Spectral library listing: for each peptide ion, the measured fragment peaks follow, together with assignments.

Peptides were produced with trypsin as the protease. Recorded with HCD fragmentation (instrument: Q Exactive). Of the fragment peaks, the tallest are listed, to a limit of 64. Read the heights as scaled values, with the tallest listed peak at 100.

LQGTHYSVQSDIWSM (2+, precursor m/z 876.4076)
101.07 4 imm(Q)
130.07 20
131.12 4
132.08 6
150.06 11 y1
159.09 100 imm(W)
185.17 4
187.09 3
201.12 3
213.16 3
225.12 4 b2-NH3
228.13 4 VQ internal
237.09 20 y2
242.15 11 b2
246.12 7 WS-CO internal
257.09 7
272.17 3
274.12 22 WS internal
300.17 4
311.17 4
316.15 3 SDI internal
331.13 6 QSD internal
405.16 4 y3-H2O
406.14 15
423.17 14 y3
424.25 4
507.75 6 b9++
537.28 7 b5
599.78 9 b11-H2O++
600.27 5 b11-NH3++
608.78 24 b11++
651.33 3
665.32 3 b12++
672.35 4 a6
679.31 3
700.34 14 b6
743.35 3
744.35 3
758.36 9 b13++
773.36 3
787.37 6 b7
788.39 3
801.88 3 b14++
817.35 3
868.43 9 b8-H2O
886.44 16 b8
975.42 9
1014.50 14 b9
1083.52 3 b10-H2O
1088.50 5
1101.53 5 b10
1102.50 3
1103.49 4
1181.59 3
1198.55 4 b11-H2O
1199.53 5 b11-NH3
1216.56 53 b11
1265.52 4
1266.53 4
1301.66 6 a12
1311.63 4 b12-H2O
1312.65 4
1329.65 46 b12
1539.65 5
Assignment confidence: high, 99%

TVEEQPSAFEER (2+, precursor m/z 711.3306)
101.07 7 imm(Q)
102.06 3 imm(E)
129.07 2
129.10 3
173.13 46 a2
175.12 5 y1
185.16 1
195.08 1
201.12 30 b2
212.10 1
213.09 3
215.32 3
226.08 1
227.07 1
229.12 2 VE internal
231.10 3 EE-CO internal
240.10 2 EQ-H2O internal
241.08 12 EE-H2O internal
244.09 1
246.18 4
258.11 5 EQ internal
259.09 8 EE internal
276.12 4
297.12 1
301.51 1
304.16 6 y2
312.16 2 b3-H2O
330.17 12 b3
369.14 10 EEQ-H2O internal
375.22 2
382.21 3
387.15 6 EEQ internal
418.20 6 y7++
431.21 1 a4
433.21 4 y3
441.20 1 b4-H2O
459.21 7 b4
470.19 1
473.23 4 y8-H2O++
476.24 5
569.26 1 b5-H2O
580.27 7 y4
651.31 3 y5
738.35 6 y6
739.33 1
818.38 1 y7-NH3
835.40 100 y7
862.42 1
945.45 1 y8-H2O
946.44 6 y8-NH3
963.45 16 y8
976.45 1
977.45 4
1049.50 1
1075.46 1 y9-NH3
1092.50 15 y9
1106.49 1
1177.52 1
1203.52 3 y10-H2O
1204.52 4 y10-NH3
1209.54 2
1221.54 26 y10
Assignment confidence: high, 99%

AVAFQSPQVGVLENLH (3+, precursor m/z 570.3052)
101.07 53 imm(Q)
102.06 16 imm(E)
110.07 26 imm(H)
120.08 51 imm(F)
129.10 29
130.09 14
136.08 45
143.12 45 a2
147.11 24
156.08 26 y1
157.10 8
157.13 8
159.09 5
166.09 8
171.11 29 b2
173.13 15
175.12 16
183.15 9
185.17 5
187.11 5
187.14 13
191.12 5
197.13 9
200.14 9
201.12 13
213.16 5
214.85 7
215.14 12
217.08 10
226.12 16
231.11 11
234.15 14
242.15 25 b3
246.18 15
249.16 75
276.13 100
277.12 96
277.16 30
294.15 59
294.18 6
301.52 6
331.20 5
383.20 9 y3
390.20 9
405.21 34
453.16 7
470.27 9
470.77 10
512.25 14 y4
522.33 5
580.31 8
607.35 14
608.35 16
625.33 22 y5
627.35 11
663.35 11
720.44 14
721.44 18
781.43 26 y7
786.42 5
829.42 8 b8
869.46 11
880.49 8 y8
887.47 8
Assignment confidence: high, 99%